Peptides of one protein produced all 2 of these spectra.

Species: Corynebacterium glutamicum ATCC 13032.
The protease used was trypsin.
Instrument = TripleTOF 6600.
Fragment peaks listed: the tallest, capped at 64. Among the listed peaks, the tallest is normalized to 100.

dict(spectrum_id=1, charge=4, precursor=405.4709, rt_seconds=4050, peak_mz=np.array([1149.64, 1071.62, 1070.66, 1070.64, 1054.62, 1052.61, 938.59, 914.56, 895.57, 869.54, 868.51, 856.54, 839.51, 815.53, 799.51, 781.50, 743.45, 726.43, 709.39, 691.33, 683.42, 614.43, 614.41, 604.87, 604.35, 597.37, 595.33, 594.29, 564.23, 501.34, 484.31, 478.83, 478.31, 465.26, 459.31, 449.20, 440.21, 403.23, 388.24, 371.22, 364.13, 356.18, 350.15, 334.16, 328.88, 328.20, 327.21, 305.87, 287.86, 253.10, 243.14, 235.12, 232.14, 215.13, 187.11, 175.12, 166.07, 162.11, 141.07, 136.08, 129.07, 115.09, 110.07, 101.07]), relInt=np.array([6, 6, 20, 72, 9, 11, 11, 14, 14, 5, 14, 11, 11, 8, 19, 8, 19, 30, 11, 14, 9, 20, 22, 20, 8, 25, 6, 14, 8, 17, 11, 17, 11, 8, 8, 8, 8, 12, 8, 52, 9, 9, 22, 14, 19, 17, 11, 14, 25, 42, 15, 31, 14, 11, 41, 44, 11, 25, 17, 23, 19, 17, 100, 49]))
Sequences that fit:
#1 GAADPHDVLEILGRR - 99%
Peak annotations:
m/z 175.12: y1
m/z 388.24: y3
m/z 614.41: y5
m/z 743.45: y6
m/z 856.54: y7
m/z 478.31: y8(2+)
m/z 1070.64: y9
m/z 604.35: y10(2+)
m/z 403.23: y10(3+)
m/z 484.31: y4-NH3
m/z 597.37: y5-NH3
m/z 726.43: y6-NH3
m/z 839.51: y7-NH3
m/z 938.59: y8-NH3
m/z 1052.61: y9-H2O
m/z 101.07: a2
m/z 327.21: int LGR
m/z 110.07: imm H

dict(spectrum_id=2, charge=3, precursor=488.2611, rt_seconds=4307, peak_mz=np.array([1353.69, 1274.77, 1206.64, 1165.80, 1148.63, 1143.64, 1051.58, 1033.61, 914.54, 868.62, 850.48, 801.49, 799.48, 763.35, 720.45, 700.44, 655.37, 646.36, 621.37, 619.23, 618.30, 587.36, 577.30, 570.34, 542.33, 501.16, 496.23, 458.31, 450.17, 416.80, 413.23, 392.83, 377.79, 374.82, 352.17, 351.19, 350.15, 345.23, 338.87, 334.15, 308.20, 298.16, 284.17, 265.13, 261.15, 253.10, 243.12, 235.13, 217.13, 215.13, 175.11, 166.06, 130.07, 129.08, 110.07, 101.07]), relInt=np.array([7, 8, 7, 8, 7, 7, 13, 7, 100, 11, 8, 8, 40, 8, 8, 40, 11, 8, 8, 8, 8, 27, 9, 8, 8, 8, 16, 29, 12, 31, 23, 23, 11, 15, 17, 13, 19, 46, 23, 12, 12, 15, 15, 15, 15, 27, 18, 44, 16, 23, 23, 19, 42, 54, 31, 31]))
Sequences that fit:
#1 GAADPHDVLEILGR - 99%
Peak annotations:
m/z 345.23: y3
m/z 458.31: y4
m/z 587.36: y5
m/z 700.44: y6
m/z 914.54: y8
m/z 1051.58: y9
m/z 1148.63: y10
m/z 763.35: b8
m/z 101.07: a2
m/z 350.15: int DPH

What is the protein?
DNA-directed RNA polymerase subunit beta' (rpoC, Q8NT25).

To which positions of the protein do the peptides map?
GAADPHDVLEILGR (1135-1148), GAADPHDVLEILGRR (1135-1149).

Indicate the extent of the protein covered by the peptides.
1% (15 of 1333 residues).